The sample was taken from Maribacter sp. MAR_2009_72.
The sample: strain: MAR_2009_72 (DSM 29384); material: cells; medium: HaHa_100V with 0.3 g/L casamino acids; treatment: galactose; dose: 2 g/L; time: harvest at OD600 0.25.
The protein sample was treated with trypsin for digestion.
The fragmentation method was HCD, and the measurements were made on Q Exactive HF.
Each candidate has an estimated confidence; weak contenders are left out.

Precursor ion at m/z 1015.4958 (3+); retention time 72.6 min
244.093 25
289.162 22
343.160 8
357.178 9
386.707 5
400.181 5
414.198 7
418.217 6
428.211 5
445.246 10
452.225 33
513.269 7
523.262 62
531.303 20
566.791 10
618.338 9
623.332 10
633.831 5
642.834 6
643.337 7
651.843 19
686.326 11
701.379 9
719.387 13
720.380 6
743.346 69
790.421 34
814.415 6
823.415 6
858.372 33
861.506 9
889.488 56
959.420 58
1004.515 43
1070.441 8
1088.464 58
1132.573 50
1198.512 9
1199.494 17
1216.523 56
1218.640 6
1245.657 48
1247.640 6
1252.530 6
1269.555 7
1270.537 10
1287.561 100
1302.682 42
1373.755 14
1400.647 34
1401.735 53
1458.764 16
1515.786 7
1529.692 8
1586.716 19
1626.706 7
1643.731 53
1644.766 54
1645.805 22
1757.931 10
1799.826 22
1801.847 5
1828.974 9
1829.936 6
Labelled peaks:
int. DQ: 244.093
y(2): 289.162
int. VDQ: 343.160
int. DQL: 357.178
b(7)-H2O++: 386.707
int. AVDQ: 414.198
b(3): 418.217
b(8)++: 445.246
y(3): 452.225
y(4): 523.262
b(4): 531.303
b(10)++: 566.791
b(5): 618.338
b(11)++: 623.332
b(12)-H2O++: 642.834
b(12)-H2O++ isotope: 643.337
b(12)++: 651.843
y(5): 686.326
b(13)++: 701.379
b(6): 719.387
y(6): 743.346
b(7): 790.421
y(7): 858.372
b(8): 889.488
y(8): 959.420
b(9): 1004.515
y(9): 1088.464
b(10): 1132.573
y(10)-H2O: 1198.512
y(10)-NH3: 1199.494
y(10): 1216.523
b(11): 1245.657
y(11)-H2O: 1269.555
y(11)-NH3: 1270.537
y(11): 1287.561
b(12): 1302.682
y(12): 1400.647
b(14): 1458.764
b(15): 1515.786
y(13): 1529.692
y(14): 1586.716
y(15)-NH3: 1626.706
y(15): 1643.731
b(17): 1757.931
y(17): 1799.826
Candidate: RNFLSTAVDQLGVGGEIAQETDGYAYNR
Match confidence: near certain, 99%
Modified residues: none; Chemical formula: C131H202N38O46; Calculated mass: 3043.4635 Da; Share of listed intensity explained: 83%; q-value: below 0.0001; Observed mass: 3043.466 Da